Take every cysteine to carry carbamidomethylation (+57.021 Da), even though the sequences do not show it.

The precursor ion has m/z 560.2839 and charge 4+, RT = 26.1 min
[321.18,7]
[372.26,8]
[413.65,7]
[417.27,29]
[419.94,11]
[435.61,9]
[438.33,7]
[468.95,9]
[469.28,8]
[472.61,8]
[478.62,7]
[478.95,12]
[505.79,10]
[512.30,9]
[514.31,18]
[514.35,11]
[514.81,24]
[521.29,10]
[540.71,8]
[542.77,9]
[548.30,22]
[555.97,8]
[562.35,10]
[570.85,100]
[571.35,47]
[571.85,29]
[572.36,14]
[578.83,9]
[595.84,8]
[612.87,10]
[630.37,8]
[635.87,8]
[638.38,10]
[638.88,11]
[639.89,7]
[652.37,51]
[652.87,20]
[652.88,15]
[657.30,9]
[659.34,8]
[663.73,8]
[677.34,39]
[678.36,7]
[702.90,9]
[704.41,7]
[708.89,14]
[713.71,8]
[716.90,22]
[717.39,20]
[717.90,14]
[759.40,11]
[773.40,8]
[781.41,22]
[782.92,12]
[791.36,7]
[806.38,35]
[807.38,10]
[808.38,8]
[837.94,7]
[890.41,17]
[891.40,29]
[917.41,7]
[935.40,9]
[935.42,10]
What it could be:
  KGQGKSRLGDLYEEEMREL | 99%
Formula: C94H156N28O33S
Error: -2.0 ppm
Bonds covered: 8 of 18
From protein: Vimentin (VIM, P08670)
Taxon: Homo sapiens
Assignments:
[321.18,7] "n/a"
[372.26,8] "n/a"
[413.65,7] "n/a"
[417.27,29] "y3"
[419.94,11] "n/a"
[435.61,9] "n/a"
[438.33,7] "n/a"
[468.95,9] "n/a"
[469.28,8] "n/a"
[472.61,8] "n/a"
[478.62,7] "n/a"
[478.95,12] "n/a"
[505.79,10] "n/a"
[512.30,9] "n/a"
[514.31,18] "b10²⁺"
[514.35,11] "n/a"
[514.81,24] "n/a"
[521.29,10] "n/a"
[540.71,8] "n/a"
[542.77,9] "n/a"
[548.30,22] "y4"
[555.97,8] "precursor-H2O⁴⁺"
[562.35,10] "n/a"
[570.85,100] "b11²⁺"
[571.35,47] "n/a"
[571.85,29] "n/a"
[572.36,14] "n/a"
[578.83,9] "n/a"
[595.84,8] "n/a"
[612.87,10] "n/a"
[630.37,8] "n/a"
[635.87,8] "n/a"
[638.38,10] "n/a"
[638.88,11] "n/a"
[639.89,7] "n/a"
[652.37,51] "b12²⁺"
[652.87,20] "n/a"
[652.88,15] "n/a"
[657.30,9] "n/a"
[659.34,8] "y5-H2O"
[663.73,8] "y10²⁺"
[677.34,39] "y5"
[678.36,7] "y5+i"
[702.90,9] "n/a"
[704.41,7] "n/a"
[708.89,14] "n/a"
[713.71,8] "n/a"
[716.90,22] "b13²⁺"
[717.39,20] "n/a"
[717.90,14] "n/a"
[759.40,11] "n/a"
[773.40,8] "n/a"
[781.41,22] "b14²⁺"
[782.92,12] "n/a"
[791.36,7] "n/a"
[806.38,35] "y6"
[807.38,10] "y6+i"
[808.38,8] "n/a"
[837.94,7] "n/a"
[890.41,17] "n/a"
[891.40,29] "n/a"
[917.41,7] "y7-H2O"
[935.40,9] "n/a"
[935.42,10] "y7"

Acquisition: Sampled organism(s): Homo sapiens. Experimental condition: material: neural retina; clinical group: healthy (no visual impairment). The enzyme used for digestion was chymotrypsin. Acquisition was done on timsTOF Pro 2. Fragment m/z values are accurate only to about 0.5.